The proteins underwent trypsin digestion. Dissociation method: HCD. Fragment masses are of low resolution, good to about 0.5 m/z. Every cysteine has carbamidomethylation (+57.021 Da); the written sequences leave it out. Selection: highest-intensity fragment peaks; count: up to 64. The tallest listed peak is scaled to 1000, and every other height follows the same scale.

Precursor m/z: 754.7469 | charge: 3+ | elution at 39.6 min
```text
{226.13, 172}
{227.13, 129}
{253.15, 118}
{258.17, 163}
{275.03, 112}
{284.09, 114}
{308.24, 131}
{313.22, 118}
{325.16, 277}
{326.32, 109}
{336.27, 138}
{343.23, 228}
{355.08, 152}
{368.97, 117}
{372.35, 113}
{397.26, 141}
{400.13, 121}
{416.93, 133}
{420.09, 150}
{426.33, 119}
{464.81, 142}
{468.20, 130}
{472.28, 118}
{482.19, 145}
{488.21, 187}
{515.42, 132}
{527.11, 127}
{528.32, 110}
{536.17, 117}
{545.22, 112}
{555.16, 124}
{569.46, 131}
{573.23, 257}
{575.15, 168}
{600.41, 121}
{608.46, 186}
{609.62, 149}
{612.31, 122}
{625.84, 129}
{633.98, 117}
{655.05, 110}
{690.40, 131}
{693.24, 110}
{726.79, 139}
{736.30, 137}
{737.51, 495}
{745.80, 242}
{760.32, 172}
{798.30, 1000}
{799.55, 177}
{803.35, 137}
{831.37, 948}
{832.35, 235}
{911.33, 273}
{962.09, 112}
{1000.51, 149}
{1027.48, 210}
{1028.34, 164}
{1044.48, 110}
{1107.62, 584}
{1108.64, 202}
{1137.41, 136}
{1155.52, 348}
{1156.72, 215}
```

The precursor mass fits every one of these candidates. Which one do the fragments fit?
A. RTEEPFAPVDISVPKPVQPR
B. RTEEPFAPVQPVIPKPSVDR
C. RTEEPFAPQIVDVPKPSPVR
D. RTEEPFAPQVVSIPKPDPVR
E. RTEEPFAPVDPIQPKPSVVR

The answer is B.

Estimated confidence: very strong
Assigned peaks:
| m/z | ion |
|---|---|
| 573.23 | y5 |
| 798.30 | y7 +PK |
| 1107.62 | y10 +PVI |
| 258.17 | b2 +RT |
| 760.32 | b6 |
| 831.37 | b7 +A |
| 464.81 | b8(2+) +P |
| 1027.48 | b9 +V |
| 1155.52 | b10 +Q |
| 488.21 | a4 |
| 803.35 | a7 |
| 1044.48 | b19(2+) or y19-H2O(2+) |
| 832.35 | b7 M+1 |
| 1028.34 | b9 M+1 |
| 1108.64 | y10 M+1 |
| 1156.72 | b10 M+1 |